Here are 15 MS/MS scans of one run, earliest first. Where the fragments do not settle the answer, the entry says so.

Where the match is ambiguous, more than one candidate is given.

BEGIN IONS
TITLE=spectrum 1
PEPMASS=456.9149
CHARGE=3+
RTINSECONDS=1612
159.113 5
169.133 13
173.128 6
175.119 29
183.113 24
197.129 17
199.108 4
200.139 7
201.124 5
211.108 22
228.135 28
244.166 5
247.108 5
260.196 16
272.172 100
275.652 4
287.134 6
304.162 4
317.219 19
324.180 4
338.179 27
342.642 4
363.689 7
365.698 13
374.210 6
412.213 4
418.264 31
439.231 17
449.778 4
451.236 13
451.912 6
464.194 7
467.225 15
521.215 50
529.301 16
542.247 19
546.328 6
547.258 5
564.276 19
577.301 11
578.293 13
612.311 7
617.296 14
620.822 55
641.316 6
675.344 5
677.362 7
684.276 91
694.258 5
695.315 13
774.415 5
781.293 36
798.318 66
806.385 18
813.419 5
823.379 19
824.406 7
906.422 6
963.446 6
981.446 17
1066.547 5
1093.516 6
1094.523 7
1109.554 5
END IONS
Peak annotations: [(159.113, "y3^2"), (199.108, "b2-NH3"), (201.124, "y4-NH3^2"), (260.196, "y2"), (287.134, "int. QTG"), (317.219, "y3"), (338.179, "b6-NH3^2"), (412.213, "b7^2"), (418.264, "y4"), (451.236, "parent-NH3^3"), (467.225, "b8-H2O^2"), (529.301, "y5-NH3"), (546.328, "y5"), (577.301, "y10^2"), (578.293, "b5-NH3"), (612.311, "y11-NH3^2"), (620.822, "y11^2"), (675.344, "b6-NH3"), (677.362, "y6"), (774.415, "y7"), (806.385, "b7-NH3"), (1109.554, "b10")]
Shortlist: {"KSVHE[+14.0157]PMQTGLK": 0.85, "another sequence or form": 0.15}
PTMs: methylation on E5 | Elemental formula: C59H101N17O18S

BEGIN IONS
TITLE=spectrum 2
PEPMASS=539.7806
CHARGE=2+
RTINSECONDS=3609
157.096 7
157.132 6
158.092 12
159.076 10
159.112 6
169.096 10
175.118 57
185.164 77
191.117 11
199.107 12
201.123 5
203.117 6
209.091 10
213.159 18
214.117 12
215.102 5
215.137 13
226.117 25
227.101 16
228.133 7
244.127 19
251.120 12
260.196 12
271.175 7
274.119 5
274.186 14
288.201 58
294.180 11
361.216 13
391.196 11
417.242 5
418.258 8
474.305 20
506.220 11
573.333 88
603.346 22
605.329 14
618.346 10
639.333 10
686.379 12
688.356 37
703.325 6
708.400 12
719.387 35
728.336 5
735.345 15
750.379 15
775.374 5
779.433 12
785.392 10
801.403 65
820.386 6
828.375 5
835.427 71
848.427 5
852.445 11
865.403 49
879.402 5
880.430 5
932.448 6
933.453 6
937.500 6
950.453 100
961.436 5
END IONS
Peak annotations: [(158.092, "y1-NH3"), (175.118, "y1"), (185.164, "a2"), (213.159, "b2"), (274.186, "y2"), (361.216, "y3"), (474.305, "y4"), (603.346, "y5"), (686.379, "y6-CH4SO"), (750.379, "y6"), (801.403, "y7-CH4SO"), (865.403, "y7")]
Shortlist: {"LVDM[+15.9949]ELSVR selected as M+1": 0.90}
PTMs: oxidation on M4 | Elemental formula: C45H80N12O16S

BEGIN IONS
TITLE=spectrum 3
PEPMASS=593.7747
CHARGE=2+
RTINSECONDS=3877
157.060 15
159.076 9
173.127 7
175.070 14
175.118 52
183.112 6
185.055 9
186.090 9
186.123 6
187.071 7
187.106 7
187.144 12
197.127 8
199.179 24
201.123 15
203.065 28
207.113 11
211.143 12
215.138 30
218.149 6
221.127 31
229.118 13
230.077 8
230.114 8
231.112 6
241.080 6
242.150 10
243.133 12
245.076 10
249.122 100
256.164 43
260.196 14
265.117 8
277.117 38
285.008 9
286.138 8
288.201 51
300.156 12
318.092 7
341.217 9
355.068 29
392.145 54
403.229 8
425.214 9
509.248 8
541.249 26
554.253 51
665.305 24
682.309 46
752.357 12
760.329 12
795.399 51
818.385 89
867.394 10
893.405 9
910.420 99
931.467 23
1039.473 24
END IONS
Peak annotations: none
Shortlist: no peptide assigned

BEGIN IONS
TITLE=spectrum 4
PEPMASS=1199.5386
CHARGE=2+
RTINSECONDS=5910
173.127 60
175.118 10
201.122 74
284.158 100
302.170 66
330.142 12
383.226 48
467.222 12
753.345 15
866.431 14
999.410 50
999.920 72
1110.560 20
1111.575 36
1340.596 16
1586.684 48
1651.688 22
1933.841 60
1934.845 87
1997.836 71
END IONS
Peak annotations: [(173.127, "a2"), (175.118, "y1"), (201.122, "b2"), (284.158, "b3-H2O"), (302.170, "b3"), (383.226, "b4-H2O"), (467.222, "y3"), (753.345, "y6"), (866.431, "y7"), (999.410, "y16^2"), (999.920, "y16^2 M+1"), (1340.596, "y11"), (1586.684, "y13-CH4SO"), (1933.841, "y16-CH4SO"), (1934.845, "y16-CH4SO M+1"), (1997.836, "y16")]
Shortlist: {"TVTVPSYYM[+15.9949]DETEITNAEYR": 0.90}
PTMs: oxidation on M9 | Elemental formula: C104H156N24O39S

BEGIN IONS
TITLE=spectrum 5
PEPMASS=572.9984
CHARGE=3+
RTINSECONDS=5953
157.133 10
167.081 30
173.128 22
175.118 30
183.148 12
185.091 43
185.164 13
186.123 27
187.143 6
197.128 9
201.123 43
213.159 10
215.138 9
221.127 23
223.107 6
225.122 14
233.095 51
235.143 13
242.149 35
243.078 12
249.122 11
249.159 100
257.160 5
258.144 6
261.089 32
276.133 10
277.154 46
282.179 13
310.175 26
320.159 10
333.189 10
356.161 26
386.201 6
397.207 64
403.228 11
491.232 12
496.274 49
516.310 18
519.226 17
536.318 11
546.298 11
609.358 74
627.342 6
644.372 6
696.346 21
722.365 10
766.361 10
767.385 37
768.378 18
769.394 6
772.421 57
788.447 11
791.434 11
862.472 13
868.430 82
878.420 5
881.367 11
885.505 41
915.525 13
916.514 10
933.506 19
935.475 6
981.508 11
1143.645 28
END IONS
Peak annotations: [(225.122, "b2-NH3"), (242.149, "b2"), (257.160, "y2-H2O"), (258.144, "y2-NH3"), (386.201, "y3-NH3"), (403.228, "y3"), (516.310, "y4"), (627.342, "y5-NH3"), (644.372, "y5"), (791.434, "y6"), (862.472, "y7"), (933.506, "y8"), (1143.645, "y10")]
Shortlist: {"IQFGKPIAAFQLQQK": 0.90}
PTMs: none | Elemental formula: C81H129N21O20

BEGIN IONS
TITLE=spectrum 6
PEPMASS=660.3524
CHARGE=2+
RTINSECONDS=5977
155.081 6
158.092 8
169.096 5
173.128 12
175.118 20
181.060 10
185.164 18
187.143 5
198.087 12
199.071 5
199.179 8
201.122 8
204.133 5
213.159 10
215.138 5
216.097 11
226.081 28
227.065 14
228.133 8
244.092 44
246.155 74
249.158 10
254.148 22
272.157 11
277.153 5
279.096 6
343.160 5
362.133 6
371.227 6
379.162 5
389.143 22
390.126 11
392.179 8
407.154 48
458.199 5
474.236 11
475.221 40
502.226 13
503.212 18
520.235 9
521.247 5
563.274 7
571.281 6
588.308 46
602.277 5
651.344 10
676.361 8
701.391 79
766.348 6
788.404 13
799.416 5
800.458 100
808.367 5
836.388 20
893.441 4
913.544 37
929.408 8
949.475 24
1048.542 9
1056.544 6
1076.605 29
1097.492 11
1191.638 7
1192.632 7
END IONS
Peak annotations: [(158.092, "y1-NH3"), (175.118, "y1"), (254.148, "b3-H2O"), (272.157, "b3"), (371.227, "b4"), (563.274, "y5"), (651.344, "parent-H2O^2"), (676.361, "y6"), (836.388, "y7"), (949.475, "y8"), (1048.542, "y9")]
Shortlist: {"ASLVLC[+57.0215]LTETGR": 0.90}
PTMs: carbamidomethylation on C6 | Elemental formula: C55H98N16O19S

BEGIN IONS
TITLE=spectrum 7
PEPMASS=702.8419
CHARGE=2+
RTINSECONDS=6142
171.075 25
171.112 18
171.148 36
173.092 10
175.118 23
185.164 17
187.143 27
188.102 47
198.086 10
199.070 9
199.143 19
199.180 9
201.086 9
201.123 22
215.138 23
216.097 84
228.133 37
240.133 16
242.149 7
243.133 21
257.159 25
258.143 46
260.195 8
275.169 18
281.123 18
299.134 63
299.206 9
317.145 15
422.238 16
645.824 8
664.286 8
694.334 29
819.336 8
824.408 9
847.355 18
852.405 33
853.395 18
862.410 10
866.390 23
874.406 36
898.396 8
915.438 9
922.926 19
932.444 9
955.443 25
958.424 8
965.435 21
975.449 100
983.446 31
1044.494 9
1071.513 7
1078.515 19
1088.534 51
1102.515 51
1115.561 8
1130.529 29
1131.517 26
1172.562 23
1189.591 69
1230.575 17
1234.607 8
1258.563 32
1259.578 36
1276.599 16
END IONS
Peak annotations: [(171.112, "int. GL"), (187.143, "int. TI-CO"), (188.102, "a2"), (198.086, "b2-H2O"), (199.070, "b2-NH3"), (215.138, "int. TI"), (216.097, "b2"), (257.159, "y2-H2O"), (258.143, "y2-NH3"), (275.169, "y2"), (299.134, "b3-H2O"), (317.145, "b3"), (422.238, "y3"), (645.824, "y11^2"), (694.334, "parent-NH3^2"), (824.408, "a8"), (852.405, "b8"), (874.406, "y7"), (955.443, "a9"), (958.424, "y8-NH3"), (965.435, "b9-H2O"), (975.449, "y8"), (983.446, "b9"), (1071.513, "y9-NH3"), (1088.534, "y9"), (1102.515, "a10"), (1130.529, "b10"), (1172.562, "y10-NH3"), (1189.591, "y10"), (1230.575, "a11"), (1258.563, "b11")]
Shortlist: {"NTTITGLEMFQK plus a sodium ion in place of a proton (+21.982 Da), site not determined": 0.90}

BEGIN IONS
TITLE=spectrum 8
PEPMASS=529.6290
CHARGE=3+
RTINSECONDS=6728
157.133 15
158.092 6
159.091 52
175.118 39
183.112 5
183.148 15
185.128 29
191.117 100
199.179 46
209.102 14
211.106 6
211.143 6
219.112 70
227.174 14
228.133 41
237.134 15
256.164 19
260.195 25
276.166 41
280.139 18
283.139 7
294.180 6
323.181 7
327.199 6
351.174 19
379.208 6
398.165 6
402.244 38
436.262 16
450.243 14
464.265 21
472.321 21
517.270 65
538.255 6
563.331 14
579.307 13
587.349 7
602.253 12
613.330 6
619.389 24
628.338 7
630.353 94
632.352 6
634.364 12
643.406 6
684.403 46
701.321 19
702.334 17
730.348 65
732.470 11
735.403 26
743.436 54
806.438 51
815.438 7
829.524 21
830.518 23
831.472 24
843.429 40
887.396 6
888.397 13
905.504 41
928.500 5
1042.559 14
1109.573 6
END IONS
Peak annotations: [(158.092, "y1-NH3"), (175.118, "y1"), (283.139, "b6-H2O^2"), (398.165, "int. PGQD"), (402.244, "y3"), (517.270, "y4"), (602.253, "int. PGQDGF"), (613.330, "y5-NH3"), (630.353, "y5"), (730.348, "b7"), (743.436, "y6"), (815.438, "a8"), (843.429, "b8")]
Shortlist: {"KPGQDGFIILDNLR selected as M+1": 0.90}
PTMs: none | Elemental formula: C71H116N20O21

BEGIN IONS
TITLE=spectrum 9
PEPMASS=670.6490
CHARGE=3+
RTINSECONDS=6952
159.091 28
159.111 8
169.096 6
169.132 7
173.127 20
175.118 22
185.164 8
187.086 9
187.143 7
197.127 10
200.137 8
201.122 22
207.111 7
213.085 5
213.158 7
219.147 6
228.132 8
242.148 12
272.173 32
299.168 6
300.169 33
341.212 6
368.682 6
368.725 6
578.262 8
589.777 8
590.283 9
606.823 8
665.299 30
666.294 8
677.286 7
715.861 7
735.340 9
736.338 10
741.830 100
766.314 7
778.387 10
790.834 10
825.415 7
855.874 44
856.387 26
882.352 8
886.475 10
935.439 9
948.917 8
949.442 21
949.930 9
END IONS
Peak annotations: [(159.091, "immonium W"), (173.127, "int. IS-CO"), (175.118, "y1"), (201.122, "int. IS"), (213.085, "int. DP"), (272.173, "a2"), (300.169, "b2"), (578.262, "y5"), (665.299, "y6"), (741.830, "y13^2"), (778.387, "y7"), (790.834, "y14-NH3^2"), (855.874, "y15^2"), (948.917, "y16^2")]
Shortlist: {"IWLDPNEVNEISMANSR plus a sodium ion in place of a proton (+21.982 Da), site not determined": 0.40, "another sequence or form": 0.60}

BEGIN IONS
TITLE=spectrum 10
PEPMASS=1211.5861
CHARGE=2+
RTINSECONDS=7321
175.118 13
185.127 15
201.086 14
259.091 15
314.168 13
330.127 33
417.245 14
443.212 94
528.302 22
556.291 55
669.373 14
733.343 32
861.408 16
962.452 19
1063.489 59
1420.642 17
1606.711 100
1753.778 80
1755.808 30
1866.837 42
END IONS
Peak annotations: none
Shortlist: unknown

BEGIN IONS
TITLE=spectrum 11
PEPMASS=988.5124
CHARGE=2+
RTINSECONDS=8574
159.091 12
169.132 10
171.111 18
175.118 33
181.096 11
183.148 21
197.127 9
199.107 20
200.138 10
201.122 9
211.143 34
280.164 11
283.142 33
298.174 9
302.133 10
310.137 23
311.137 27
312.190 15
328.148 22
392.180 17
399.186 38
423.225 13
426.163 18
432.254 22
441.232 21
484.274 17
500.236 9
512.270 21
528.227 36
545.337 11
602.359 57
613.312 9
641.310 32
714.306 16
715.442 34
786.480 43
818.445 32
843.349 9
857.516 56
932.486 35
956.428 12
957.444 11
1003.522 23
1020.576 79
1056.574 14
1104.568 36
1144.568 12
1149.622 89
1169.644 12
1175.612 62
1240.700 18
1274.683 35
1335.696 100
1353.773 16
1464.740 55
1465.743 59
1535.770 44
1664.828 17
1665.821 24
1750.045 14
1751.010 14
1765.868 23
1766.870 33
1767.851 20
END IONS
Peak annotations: none
Shortlist: unassigned

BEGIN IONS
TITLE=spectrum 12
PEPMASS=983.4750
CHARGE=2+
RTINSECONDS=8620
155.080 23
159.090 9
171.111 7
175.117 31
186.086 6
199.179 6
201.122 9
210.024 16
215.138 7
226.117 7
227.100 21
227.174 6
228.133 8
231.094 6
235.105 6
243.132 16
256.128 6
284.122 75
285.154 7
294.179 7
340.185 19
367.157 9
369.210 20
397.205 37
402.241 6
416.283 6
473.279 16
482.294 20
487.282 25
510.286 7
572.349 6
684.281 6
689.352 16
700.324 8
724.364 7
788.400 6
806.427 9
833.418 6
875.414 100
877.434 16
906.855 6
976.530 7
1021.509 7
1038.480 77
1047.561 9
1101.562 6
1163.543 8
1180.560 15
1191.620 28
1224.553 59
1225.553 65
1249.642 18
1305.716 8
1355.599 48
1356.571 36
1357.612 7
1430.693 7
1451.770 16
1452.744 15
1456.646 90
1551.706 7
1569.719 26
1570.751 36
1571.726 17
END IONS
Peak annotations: [(155.080, "b2"), (159.090, "immonium W"), (186.086, "int. AN"), (199.179, "int. LL-CO"), (215.138, "int. LT"), (227.100, "int. PE"), (227.174, "int. LL"), (243.132, "int. EL"), (256.128, "a3"), (284.122, "b3"), (285.154, "int. ANV"), (340.185, "int. PEL"), (369.210, "a4"), (397.205, "b4"), (402.241, "y3"), (473.279, "y4"), (482.294, "a5"), (510.286, "b5"), (689.352, "y6"), (724.364, "b7-H2O"), (875.414, "y8"), (1224.553, "y10"), (1225.553, "y10 M+1"), (1355.599, "y11"), (1456.646, "y12"), (1551.706, "y13-H2O"), (1569.719, "y13")]
Shortlist: {"GPELLTMW[+15.9949]FGESEANVR[+14.0157]": 0.85, "another sequence or form": 0.15}
PTMs: oxidation on W8 and methylation on R17 | Elemental formula: C87H132N22O28S

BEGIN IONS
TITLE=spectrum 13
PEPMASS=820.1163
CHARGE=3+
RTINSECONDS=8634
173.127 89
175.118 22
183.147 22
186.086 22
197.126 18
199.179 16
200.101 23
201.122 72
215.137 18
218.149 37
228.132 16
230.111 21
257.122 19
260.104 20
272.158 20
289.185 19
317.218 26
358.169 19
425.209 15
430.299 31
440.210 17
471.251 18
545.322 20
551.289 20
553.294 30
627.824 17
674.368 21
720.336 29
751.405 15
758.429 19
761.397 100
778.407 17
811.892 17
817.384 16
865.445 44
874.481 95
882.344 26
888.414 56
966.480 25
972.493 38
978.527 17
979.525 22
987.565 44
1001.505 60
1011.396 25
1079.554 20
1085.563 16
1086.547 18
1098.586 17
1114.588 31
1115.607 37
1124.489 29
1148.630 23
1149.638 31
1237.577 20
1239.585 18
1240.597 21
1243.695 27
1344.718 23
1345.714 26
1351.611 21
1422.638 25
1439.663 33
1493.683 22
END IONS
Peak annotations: [(317.218, "y3"), (430.299, "y4"), (545.322, "y5"), (674.368, "y6"), (761.397, "y7"), (874.481, "y8"), (987.565, "y9")]
Shortlist: {"MDPIQTSVVDINRLISEDIGLK selected as M+2": 0.85, "another sequence or form": 0.15}
PTMs: none | Elemental formula: C106H182N28O36S

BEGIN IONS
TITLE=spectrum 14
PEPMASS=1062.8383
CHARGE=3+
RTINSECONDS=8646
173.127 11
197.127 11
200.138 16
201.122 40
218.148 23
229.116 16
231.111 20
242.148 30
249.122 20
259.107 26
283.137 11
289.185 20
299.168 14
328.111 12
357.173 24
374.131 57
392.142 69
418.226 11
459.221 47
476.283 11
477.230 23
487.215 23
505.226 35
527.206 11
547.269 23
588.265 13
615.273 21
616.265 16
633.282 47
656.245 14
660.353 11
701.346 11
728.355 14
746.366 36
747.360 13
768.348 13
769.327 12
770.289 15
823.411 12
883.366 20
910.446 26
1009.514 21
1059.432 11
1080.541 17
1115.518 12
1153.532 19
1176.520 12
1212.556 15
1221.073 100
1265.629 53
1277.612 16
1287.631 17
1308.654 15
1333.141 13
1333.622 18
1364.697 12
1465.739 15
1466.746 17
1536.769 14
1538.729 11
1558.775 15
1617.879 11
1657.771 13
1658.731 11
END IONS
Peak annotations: [(200.138, "y2-H2O"), (201.122, "y2-NH3"), (218.148, "y2"), (229.116, "int. DI"), (242.148, "int. IQ"), (249.122, "a2"), (259.107, "b2-H2O"), (289.185, "y3"), (299.168, "int. NIA"), (328.111, "int. PDD"), (357.173, "int. DIQ"), (374.131, "b3-H2O"), (392.142, "b3"), (418.226, "y4"), (477.230, "a4"), (487.215, "b4-H2O"), (505.226, "b4"), (527.206, "int. PDDQA"), (547.269, "y5"), (615.273, "b5-H2O"), (633.282, "b5"), (660.353, "y6"), (728.355, "b6-H2O"), (746.366, "b6"), (823.411, "y7"), (910.446, "y8"), (1009.514, "y9"), (1080.541, "y10"), (1212.556, "y23-NH3^2"), (1221.073, "y23^2"), (1265.629, "y12"), (1277.612, "y24^2"), (1364.697, "y13"), (1465.739, "y14"), (1466.746, "y14 M+1"), (1536.769, "y15")]
Shortlist: {"EFDIQIPDDQAENIATVGQAVSYIEEAKA + a sodium ion in place of a proton (+21.982 Da) (site open)": 0.90}

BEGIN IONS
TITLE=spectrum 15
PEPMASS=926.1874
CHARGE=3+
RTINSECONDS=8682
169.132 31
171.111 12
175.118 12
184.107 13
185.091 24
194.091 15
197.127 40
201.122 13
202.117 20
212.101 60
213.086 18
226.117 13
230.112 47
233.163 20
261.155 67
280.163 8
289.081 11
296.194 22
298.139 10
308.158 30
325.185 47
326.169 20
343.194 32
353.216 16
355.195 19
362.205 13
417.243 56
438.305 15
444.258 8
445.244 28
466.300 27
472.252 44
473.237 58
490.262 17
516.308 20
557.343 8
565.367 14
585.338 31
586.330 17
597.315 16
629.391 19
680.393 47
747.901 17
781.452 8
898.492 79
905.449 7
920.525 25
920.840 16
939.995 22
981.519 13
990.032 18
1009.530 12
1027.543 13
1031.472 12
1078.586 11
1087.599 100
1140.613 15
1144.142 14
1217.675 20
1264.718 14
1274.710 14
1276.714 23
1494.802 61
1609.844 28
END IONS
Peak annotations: [(169.132, "int. PV-CO"), (171.111, "int. GL"), (197.127, "int. PV"), (202.117, "a2"), (212.101, "b2-H2O"), (213.086, "b2-NH3"), (230.112, "b2"), (261.155, "y2"), (296.194, "int. PVV"), (325.185, "b3-H2O"), (326.169, "b3-NH3"), (343.194, "b3"), (353.216, "int. PVVG"), (355.195, "int. PEK"), (362.205, "int. TIF"), (417.243, "y4"), (466.300, "int. PVVGL"), (472.252, "b4-H2O"), (473.237, "b4-NH3"), (490.262, "b4"), (516.308, "y5"), (565.367, "int. PVVGLV"), (585.338, "b5-H2O"), (629.391, "y6"), (747.901, "y14^2"), (781.452, "b7-H2O"), (898.492, "y9"), (939.995, "y18^2"), (1009.530, "y10-H2O"), (1027.543, "y10"), (1078.586, "y21-H2O^2"), (1087.599, "y21^2"), (1140.613, "y11"), (1144.142, "y22^2"), (1217.675, "y23^2"), (1264.718, "b12-H2O"), (1494.802, "y14"), (1609.844, "y15")]
Shortlist: {"QTIFLPVVGLVDPEKLQ[+0.9840]PGDLVGVNK": 0.99}
PTMs: deamidation on Q17 | Elemental formula: C128H210N30O38

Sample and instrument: Peptides were generated by digestion with trypsin. Measured on Q Exactive.